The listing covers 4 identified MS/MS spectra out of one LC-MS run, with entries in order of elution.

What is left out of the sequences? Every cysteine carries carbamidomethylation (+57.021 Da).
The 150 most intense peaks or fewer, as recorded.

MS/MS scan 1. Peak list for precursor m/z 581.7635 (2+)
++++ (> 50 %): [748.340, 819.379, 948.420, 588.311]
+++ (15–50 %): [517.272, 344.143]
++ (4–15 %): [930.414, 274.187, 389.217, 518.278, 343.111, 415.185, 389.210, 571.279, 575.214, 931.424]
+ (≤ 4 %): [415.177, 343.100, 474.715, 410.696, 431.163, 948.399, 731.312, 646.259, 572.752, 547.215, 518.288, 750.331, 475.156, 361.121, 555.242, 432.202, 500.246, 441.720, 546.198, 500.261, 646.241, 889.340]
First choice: DVEACAQDVR
Chance of being right: 0.99
Explained peaks:
274.19,y2+
343.11,internal-EAC-H2O
344.14,b3+
361.12,internal-EAC
389.22,y3+
415.19,b4+
474.72,y8++
500.25,y4-NH3+
517.27,y4+
518.28,y4+ 13C
547.22,a5+
571.28,y5-NH3+
572.75,p-H2O++
575.21,b5+
588.31,y5+
646.26,b6+
731.31,y6-NH3+
748.34,y6+
819.38,y7+
889.34,b8+
930.41,y8-H2O+
931.42,y8-H2O+ 13C
948.42,y8+

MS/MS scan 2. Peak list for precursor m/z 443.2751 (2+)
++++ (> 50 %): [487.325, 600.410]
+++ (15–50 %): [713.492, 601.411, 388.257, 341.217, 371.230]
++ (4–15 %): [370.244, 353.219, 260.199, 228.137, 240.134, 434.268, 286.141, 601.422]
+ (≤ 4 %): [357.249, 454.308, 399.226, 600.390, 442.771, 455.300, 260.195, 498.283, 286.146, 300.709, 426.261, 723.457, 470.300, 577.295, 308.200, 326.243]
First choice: GDLLVQLK
Chance of being right: 0.99
Explained peaks:
260.20,y2+
286.14,b3+
300.71,y5++
326.24,internal-LLV
341.22,internal-LVQ
357.25,y6++
370.24,y3-H2O+
371.23,y3-NH3+
388.26,y3+
399.23,b4+
434.27,p-H2O++
470.30,y4-NH3+
487.33,y4+
600.41,y5+
601.41,y5+ 13C
713.49,y6+

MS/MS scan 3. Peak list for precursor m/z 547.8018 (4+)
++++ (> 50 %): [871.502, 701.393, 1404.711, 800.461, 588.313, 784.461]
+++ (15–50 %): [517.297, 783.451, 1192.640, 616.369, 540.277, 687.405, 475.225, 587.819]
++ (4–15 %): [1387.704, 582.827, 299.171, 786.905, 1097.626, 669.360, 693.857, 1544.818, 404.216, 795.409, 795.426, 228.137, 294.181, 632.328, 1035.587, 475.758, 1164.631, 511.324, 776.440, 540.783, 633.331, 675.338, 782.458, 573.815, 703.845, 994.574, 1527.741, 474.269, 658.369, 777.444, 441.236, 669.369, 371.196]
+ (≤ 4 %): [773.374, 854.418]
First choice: EKSDALQHIGLPDPAVLEQK
Chance of being right: 0.90
Explained peaks:
371.20,internal-LEQ
404.22,y3+
441.24,y8-H2O++
517.30,y4+
540.28,b10++
540.78,b10++ 13C
587.82,b11-H2O++
588.31,b11-NH3++
616.37,y5+
687.41,y6+
693.86,b13-H2O++
784.46,y7+
786.91,b15++
1164.63,a11+
1192.64,b11+
1387.70,b13-NH3+
1404.71,b13+
1544.82,y14+

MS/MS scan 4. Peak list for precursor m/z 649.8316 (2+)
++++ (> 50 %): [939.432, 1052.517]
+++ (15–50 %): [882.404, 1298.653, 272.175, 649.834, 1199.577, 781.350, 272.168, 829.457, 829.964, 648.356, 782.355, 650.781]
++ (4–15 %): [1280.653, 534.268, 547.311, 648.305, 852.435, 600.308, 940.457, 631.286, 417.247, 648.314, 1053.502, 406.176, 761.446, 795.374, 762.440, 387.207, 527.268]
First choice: VFIGSFNFDPR
Chance of being right: 0.99
Explained peaks:
272.18,y2+
417.25,b4+
534.27,y4+
631.29,y5-NH3+
795.37,y6+
882.40,y7+
939.43,y8+
1052.52,y9+
1199.58,y10+
1298.65,p+

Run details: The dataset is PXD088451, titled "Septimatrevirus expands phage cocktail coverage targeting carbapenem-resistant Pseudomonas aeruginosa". The peptides come from proteins digested with trypsin. Instrument = timsTOF HT.